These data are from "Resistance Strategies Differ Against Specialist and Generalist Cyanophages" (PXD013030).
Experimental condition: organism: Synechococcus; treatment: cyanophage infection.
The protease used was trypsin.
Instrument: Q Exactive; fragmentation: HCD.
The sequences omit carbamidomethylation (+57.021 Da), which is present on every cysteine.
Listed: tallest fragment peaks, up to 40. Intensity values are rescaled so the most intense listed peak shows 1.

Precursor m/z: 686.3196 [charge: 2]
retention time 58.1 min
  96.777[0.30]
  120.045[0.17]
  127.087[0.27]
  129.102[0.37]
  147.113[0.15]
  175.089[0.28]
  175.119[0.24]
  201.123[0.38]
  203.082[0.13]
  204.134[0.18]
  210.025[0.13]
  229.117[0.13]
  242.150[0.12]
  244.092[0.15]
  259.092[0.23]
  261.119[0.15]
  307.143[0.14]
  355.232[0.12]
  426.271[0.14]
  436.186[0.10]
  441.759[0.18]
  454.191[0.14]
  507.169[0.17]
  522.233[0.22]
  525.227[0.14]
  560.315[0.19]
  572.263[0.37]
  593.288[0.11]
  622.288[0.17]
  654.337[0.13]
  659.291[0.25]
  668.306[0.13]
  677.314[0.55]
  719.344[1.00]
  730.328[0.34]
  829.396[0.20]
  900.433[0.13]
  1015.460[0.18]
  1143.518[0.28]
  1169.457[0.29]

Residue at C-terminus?
Lysine [K].

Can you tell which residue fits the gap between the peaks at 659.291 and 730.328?
The two peaks differ by 71.037; this matches alanine (A), residue mass 71.037.

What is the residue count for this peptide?
Residues: 14.

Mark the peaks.
147.11 is y1 | 204.13 is y2 | 522.23 is y5 | 659.29 is y6 | 730.33 is y7 | 829.40 is y8 | 900.43 is y9 | 1015.46 is y10 | 1143.52 is y12 | 572.26 is y12^2+ | 229.12 is b2 | 129.10 is y1-18 | 454.19 is b5-18 | 525.23 is b6-18 | 201.12 is a2 | 677.31 is p-18^2+ | 242.15 is AVA internal | 244.09 is GAD internal

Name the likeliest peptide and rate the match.
EVGADAVAHGCTGK (confidence 99%)

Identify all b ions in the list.
b2.

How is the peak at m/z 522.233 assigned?
m/z: 522.233 | Ion: y5 | Description: the last 5 residues (GCTGK), charge 1+

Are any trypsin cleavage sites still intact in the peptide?
Zero missed sites.

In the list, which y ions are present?
y1, y2, y5, y6, y7, y8, y9, y10 and y12.